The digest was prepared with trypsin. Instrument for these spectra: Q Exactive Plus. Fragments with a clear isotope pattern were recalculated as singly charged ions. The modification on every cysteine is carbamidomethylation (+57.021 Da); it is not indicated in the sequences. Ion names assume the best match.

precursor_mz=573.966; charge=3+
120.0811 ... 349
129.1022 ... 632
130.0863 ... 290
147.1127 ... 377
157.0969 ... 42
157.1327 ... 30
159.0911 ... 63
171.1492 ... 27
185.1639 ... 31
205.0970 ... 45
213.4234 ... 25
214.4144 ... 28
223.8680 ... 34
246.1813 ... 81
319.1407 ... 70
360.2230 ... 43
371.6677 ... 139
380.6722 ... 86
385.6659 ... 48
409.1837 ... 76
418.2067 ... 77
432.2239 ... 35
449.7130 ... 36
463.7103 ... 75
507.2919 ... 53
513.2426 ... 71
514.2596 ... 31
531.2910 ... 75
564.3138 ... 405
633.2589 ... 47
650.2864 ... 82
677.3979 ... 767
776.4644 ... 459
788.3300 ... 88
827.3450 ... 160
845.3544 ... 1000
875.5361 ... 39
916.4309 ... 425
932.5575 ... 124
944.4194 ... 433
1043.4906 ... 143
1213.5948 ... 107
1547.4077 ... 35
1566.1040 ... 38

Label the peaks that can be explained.
147.1127 is y1, 246.1813 is y2, 360.2230 is y3, 507.2919 is y4, 564.3138 is y5, 677.3979 is y6, 776.4644 is y7, 875.5361 is y8, 932.5575 is y9, 788.3300 is b6, 845.3544 is b7, 944.4194 is b8, 1043.4906 is b9, 1213.5948 is b11, 129.1022 is y1-H2O, 130.0863 is y1-NH3, 633.2589 is b5-H2O, 385.6659 is b6-H2O^2, 827.3450 is b7-H2O, 463.7103 is b8-H2O^2, 513.2426 is b9-H2O^2, 916.4309 is a8, 157.0969 is GV internal, 205.0970 is GF internal, 319.1407 is GFN internal, 418.2067 is GFNV internal, 432.2239 is LGFN internal, 120.0811 is Imm-F

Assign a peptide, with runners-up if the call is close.
* ESDRYHGVVLGFNVK (99%)